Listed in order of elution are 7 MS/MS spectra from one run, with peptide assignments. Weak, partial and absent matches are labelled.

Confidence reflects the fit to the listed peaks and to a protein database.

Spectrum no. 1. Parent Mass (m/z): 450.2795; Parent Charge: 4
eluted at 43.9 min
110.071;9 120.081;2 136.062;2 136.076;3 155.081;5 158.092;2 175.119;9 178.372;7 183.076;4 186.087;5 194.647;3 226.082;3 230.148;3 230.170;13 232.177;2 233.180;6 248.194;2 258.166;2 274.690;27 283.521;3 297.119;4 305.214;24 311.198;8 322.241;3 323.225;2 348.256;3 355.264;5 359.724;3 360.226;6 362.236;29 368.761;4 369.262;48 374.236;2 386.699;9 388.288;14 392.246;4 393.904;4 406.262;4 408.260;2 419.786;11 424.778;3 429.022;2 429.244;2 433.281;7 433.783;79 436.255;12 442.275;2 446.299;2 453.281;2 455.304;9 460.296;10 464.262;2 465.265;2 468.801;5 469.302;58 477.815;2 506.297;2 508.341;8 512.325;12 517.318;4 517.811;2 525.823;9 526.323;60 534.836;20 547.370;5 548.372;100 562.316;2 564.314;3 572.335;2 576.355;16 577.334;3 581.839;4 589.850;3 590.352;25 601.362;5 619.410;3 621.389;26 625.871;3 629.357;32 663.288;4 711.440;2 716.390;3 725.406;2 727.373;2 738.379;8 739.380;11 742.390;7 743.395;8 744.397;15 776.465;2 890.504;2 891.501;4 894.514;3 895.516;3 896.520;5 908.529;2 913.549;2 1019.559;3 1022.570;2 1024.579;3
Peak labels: 158.09 is internal-AN-28, 186.09 is internal-AN, 274.69 is y2^2, 305.21 is cleaved tag, 369.26 is b1^2, 374.24 is y4^2, 424.78 is b2-18^2, 433.78 is b2^2, 460.30 is b3-18^2, 469.30 is b3^2, 517.32 is b4-18^2, 517.81 is b4-17^2, 526.32 is b4^2, 548.37 is y2, 581.84 is b5-17^2, 590.35 is b5^2, 619.41 is y3, 625.87 is b6^2
Interpretation: (+304.21)-K(+304.21)EANQAPK(+304.21) [0.98]
Protein: Leucine-rich repeat-containing protein 59 (Lrrc59, Q922Q8) | Order not fixed by the main ion series: P7-K8

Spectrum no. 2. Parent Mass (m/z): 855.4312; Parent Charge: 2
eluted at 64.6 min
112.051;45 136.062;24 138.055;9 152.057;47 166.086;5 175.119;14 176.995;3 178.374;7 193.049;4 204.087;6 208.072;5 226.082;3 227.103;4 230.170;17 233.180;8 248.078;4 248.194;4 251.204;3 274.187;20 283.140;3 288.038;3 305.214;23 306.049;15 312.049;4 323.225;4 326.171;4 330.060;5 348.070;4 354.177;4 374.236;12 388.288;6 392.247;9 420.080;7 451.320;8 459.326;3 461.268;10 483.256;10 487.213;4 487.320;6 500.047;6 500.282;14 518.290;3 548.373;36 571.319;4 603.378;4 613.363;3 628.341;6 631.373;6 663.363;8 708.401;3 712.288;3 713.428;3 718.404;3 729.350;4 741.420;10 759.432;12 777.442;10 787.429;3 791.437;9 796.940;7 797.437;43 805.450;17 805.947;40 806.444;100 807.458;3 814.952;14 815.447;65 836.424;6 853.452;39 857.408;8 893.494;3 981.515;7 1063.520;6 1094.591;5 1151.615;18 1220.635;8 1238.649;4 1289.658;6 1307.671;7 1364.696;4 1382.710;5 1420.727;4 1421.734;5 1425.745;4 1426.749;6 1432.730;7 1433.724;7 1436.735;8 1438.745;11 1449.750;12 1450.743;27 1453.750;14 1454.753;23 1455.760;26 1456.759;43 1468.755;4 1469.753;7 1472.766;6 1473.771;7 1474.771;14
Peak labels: 175.12 is y1, 274.19 is y2, 283.14 is internal-PQG, 305.21 is cleaved tag, 326.17 is internal-PEV, 354.18 is internal-QPQ, 392.25 is b1, 461.27 is b2-98, 483.26 is y4-17, 500.28 is y4, 518.29 is b3-98, 571.32 is y5, 628.34 is y6, 631.37 is b4-98, 729.35 is b4, 759.43 is b5-98, 806.44 is parent-98^2, 836.42 is y8-17, 853.45 is y8, 857.41 is b5, 981.52 is y9, 1094.59 is y10, 1151.62 is y11, 1220.64 is y12-98
Interpretation: (+304.21)-SS(+79.97)GLQPQGAPEVR [0.75]; (+304.21)-S(+79.97)SGLQPQGAPEVR [0.25]
Positional isomers that this scan does not fully resolve.
Protein: Kinesin family member 13B (Kif13b, A0A286YCV9)

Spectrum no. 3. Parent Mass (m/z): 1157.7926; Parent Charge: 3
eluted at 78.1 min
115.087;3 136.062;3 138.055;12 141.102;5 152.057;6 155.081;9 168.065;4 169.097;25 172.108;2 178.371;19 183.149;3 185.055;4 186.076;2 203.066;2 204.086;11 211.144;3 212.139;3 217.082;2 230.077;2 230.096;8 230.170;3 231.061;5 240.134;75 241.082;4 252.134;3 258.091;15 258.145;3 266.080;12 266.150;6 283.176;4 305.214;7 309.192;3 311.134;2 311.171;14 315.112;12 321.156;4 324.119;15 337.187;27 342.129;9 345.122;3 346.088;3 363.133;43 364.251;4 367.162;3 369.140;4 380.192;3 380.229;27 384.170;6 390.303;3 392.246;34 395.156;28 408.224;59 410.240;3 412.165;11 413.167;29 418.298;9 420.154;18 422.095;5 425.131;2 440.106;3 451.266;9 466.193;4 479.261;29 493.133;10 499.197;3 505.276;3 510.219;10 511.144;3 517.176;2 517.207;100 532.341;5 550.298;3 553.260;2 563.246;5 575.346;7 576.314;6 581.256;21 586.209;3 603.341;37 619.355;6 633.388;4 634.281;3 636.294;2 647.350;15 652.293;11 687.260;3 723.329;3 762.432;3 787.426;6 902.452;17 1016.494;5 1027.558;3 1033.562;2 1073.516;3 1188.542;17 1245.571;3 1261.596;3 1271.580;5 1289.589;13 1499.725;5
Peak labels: 230.08 is internal-DGG, 252.13 is internal-PGP, 266.08 is y2, 305.21 is cleaved tag, 315.11 is internal-GPC(+57.02), 345.12 is y3-18, 363.13 is y3, 364.25 is a1, 392.25 is b1, 410.24 is internal-PLAQ, 412.17 is internal-PGPC(+57.02), 420.15 is y4, 499.20 is y5-18, 517.21 is y5, 575.35 is a3, 603.34 is b3, 787.43 is b5, 902.45 is b6, 1016.49 is b8, 1073.52 is b9, 1188.54 is b10, 1261.60 is a11, 1271.58 is b11-18, 1289.59 is b11, 1499.73 is b13
Interpretation: (+304.21)-SPNPSDGGGDTPLAQS(+79.97)DEEDGDDGGAEPGPC(+57.02)S [0.90]
Protein: Dysbindin domain-containing protein 2 (Dbndd2, Q9CRD4) | Order not fixed by the main ion series: P2-N3, P4-S5, P12-L13, A14-E27, C31-S32

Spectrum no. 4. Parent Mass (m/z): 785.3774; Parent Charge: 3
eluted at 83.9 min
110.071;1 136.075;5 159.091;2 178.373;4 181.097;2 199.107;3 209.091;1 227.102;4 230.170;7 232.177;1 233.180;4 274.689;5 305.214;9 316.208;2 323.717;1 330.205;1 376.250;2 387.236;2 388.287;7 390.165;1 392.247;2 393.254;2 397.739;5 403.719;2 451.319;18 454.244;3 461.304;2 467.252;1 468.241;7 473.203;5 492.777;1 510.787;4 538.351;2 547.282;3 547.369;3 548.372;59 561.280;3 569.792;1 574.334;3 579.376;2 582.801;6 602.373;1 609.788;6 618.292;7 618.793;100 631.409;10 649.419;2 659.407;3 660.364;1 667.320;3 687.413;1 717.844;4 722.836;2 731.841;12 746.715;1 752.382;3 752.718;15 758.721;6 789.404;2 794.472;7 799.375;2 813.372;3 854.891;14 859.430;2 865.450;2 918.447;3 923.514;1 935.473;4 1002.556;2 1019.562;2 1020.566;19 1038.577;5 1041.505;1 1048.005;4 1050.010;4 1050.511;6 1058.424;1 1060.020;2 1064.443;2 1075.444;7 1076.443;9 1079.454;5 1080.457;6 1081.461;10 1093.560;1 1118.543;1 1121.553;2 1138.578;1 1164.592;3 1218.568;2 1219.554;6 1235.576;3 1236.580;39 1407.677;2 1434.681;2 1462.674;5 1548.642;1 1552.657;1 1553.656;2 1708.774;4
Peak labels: 136.08 is Imm-Y, 159.09 is Imm-W, 199.11 is internal-PE-28, 209.09 is internal-PE-18, 227.10 is internal-PE, 274.69 is y2^2, 305.21 is cleaved tag, 316.21 is y3-98^2, 390.17 is internal-PEY, 392.25 is b1, 397.74 is y4-98^2, 403.72 is b4^2, 451.32 is y1, 468.24 is b5^2, 510.79 is y6-98^2, 548.37 is y2, 561.28 is b6^2, 609.79 is b7-18^2, 618.79 is b7^2, 631.41 is y3-98, 660.36 is b3-17, 667.32 is b8^2, 722.84 is b9-18^2, 731.84 is b9^2, 752.72 is parent-98^3, 789.40 is b4-17, 794.47 is y4-98, 813.37 is b10^2, 854.89 is b11-98^2, 918.45 is b5-17, 923.51 is y5-98, 935.47 is b5, 1020.57 is y6-98, 1093.56 is a6, 1118.54 is y6, 1121.55 is b6, 1218.57 is b7-18, 1219.55 is b7-17, 1236.58 is b7, 1434.68 is a9, 1462.67 is b9, 1708.77 is b11-98
Interpretation: (+304.21)-SREEEWDPEYT(+79.97)PK(+304.21) [0.98]
Protein: Thyroid hormone receptor-associated protein 3 (Thrap3, Q569Z6) | Order not fixed by the main ion series: R2-E4

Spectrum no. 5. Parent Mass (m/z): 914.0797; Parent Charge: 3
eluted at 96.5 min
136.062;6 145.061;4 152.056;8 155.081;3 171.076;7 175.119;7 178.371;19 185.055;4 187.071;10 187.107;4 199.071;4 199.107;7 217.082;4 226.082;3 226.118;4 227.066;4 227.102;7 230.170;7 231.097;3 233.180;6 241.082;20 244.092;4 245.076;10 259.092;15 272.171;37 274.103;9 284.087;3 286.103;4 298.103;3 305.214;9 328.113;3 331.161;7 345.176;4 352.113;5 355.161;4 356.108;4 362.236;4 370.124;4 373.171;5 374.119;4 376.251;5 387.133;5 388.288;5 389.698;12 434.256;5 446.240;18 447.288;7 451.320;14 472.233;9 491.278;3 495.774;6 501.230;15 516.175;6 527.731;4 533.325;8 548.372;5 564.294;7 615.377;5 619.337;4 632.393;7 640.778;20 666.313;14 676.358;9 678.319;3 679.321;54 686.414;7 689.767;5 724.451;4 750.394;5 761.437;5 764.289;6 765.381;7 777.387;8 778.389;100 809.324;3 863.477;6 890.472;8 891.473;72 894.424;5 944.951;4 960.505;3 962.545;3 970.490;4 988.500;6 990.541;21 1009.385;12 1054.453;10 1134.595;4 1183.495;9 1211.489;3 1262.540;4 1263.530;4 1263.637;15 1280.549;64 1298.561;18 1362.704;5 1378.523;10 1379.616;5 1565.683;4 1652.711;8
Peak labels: 145.06 is internal-SG, 175.12 is y1, 187.07 is internal-GE, 187.11 is internal-VS, 199.11 is internal-PE-28, 227.10 is internal-PE, 272.17 is y2, 274.10 is internal-SGE, 305.21 is cleaved tag, 362.24 is b1, 373.17 is internal-VSGE, 387.13 is internal-PEC(+57.02), 472.23 is y4-98, 516.18 is internal-PEC(+57.02)E, 527.73 is y9-98^2, 564.29 is b3, 640.78 is y11-98^2, 666.31 is y6-98, 679.32 is b4, 689.77 is y11^2, 750.39 is a5, 764.29 is y6, 765.38 is y7-98, 778.39 is b5, 863.48 is a6, 891.47 is b6, 894.42 is y8-98, 962.55 is a7, 990.54 is b7, 1054.45 is y9-98, 1134.60 is b9, 1183.50 is y10-98, 1263.64 is b10, 1280.55 is y11-98, 1362.70 is b11, 1378.52 is y11, 1379.62 is y12-98, 1565.68 is y14-98, 1652.71 is y15-98
Interpretation: (+304.21)-GSDDVLVSGEVPEC(+57.02)EVGHMS(+79.97)PR [0.99]
Protein: Biorientation of chromosomes in cell division protein 1-like 1 (Bod1l, E9Q6J5) | Order not fixed by the main ion series: S2-D3, S8-G9, P12-V16, G17-S20

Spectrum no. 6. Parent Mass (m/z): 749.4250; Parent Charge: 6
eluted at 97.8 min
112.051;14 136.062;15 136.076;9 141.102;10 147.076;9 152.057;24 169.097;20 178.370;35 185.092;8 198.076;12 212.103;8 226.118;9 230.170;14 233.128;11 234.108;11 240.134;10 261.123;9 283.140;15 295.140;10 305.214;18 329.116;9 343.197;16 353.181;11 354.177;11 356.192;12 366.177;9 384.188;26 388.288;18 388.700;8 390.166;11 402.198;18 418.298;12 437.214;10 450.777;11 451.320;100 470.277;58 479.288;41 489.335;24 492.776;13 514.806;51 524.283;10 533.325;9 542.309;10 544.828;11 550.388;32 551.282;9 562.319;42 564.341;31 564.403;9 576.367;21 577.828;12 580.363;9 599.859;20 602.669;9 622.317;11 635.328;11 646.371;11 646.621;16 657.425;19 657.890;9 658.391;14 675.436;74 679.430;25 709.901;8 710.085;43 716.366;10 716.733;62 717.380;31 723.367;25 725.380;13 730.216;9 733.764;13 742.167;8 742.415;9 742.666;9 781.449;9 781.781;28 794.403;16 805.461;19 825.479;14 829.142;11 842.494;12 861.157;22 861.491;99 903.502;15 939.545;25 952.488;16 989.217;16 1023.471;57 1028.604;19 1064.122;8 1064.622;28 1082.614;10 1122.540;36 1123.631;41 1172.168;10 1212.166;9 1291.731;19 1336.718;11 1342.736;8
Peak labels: 226.12 is internal-PAG, 240.13 is internal-AAP, 283.14 is internal-PAGG, 305.21 is cleaved tag, 354.18 is internal-PAGGA, 384.19 is internal-PGSAA, 418.30 is b1, 451.32 is y1, 489.34 is b2, 576.37 is b3, 580.36 is y2, 657.43 is b4-18, 675.44 is b4, 710.09 is y11^3, 733.76 is y12^3, 781.78 is y14^3, 805.46 is y15^3, 829.14 is y16^3, 861.49 is y17^3, 989.22 is y22^3, 1028.60 is b9, 1064.62 is y11^2, 1172.17 is y14^2, 1291.73 is y17^2
Interpretation: (+304.21)-LASVPAGGAVAVSAAPGSAAPAAGSAPAAAEEK(+304.21)K(+304.21)DEK(+304.21) [0.90]
Order not fixed by the main ion series: P5-A9, V10-A15, P16-A20, G24-S25, P27-D35
Another precursor seems to contribute: (+304.21)-MDATANDVPSPYEVK(+304.21) [z=3] - 550.39 is y2, 551.28 is b2, 622.32 is b3, 679.43 is y3, 723.37 is b4, 794.40 is b5, 842.49 is y4, 939.55 is y5, 1023.47 is b7, 1122.54 is b8, 1123.63 is y7

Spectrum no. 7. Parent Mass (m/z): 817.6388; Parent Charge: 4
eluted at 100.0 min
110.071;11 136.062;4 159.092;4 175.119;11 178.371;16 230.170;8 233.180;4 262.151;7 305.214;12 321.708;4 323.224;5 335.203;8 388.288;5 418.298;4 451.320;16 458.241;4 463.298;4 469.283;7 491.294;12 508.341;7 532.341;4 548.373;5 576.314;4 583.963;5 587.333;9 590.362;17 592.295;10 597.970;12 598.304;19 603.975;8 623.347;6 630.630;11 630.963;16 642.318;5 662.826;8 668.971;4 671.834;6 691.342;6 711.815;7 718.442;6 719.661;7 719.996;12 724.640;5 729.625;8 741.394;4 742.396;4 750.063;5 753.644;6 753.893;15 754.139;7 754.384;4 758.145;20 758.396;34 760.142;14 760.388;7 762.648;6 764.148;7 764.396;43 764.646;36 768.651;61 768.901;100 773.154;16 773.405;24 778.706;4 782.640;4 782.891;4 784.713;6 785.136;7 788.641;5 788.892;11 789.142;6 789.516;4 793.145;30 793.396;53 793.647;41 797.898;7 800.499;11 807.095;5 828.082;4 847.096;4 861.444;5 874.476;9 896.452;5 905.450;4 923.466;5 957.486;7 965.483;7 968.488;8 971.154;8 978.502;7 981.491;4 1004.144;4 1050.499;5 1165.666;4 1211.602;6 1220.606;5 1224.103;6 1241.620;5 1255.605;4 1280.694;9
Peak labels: 110.07 is Imm-H, 159.09 is Imm-W, 175.12 is y1, 262.15 is y2, 305.21 is cleaved tag, 463.30 is a1, 469.28 is b5^2, 491.29 is b1, 590.36 is b2, 711.82 is y12-98^2, 793.15 is parent-98^4, 793.40 is parent-98^4+i, 793.65 is parent-98^4+2i, 800.50 is b4, 828.08 is b18^3, 874.48 is b12^2, 1165.67 is b7, 1241.62 is b18^2, 1280.69 is b8
Interpretation: (+304.21)-WVPLHLDDVRPDS(+79.97)QERPGSRNS(+79.97)SR [0.30]; (+304.21)-WVPLHLDDVRPDS(+79.97)QERPGS(+79.97)RNSSR [0.25]; (+304.21)-WVPLHLDDVRPDSQERPGS(+79.97)RNS(+79.97)SR [0.20]; something unlisted [0.25]
Positional isomers that this scan does not fully resolve.

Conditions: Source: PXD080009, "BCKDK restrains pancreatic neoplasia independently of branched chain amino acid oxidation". Derived from Mus musculus. Mouse pancreas tissue from a KRAS G12D PanIN model was analysed to study the role of BCKDK and BCKDH complex loss in pancreatic neoplasia. Phosphopeptides were enriched and quantified with TMT 16-plex labelling. The sample: material: pancreas tissue; extract: phosphopeptide enrichment (Fe-NTA). The protease used was trypsin. MS/MS on Orbitrap Fusion Lumos, fragmentation by HCD.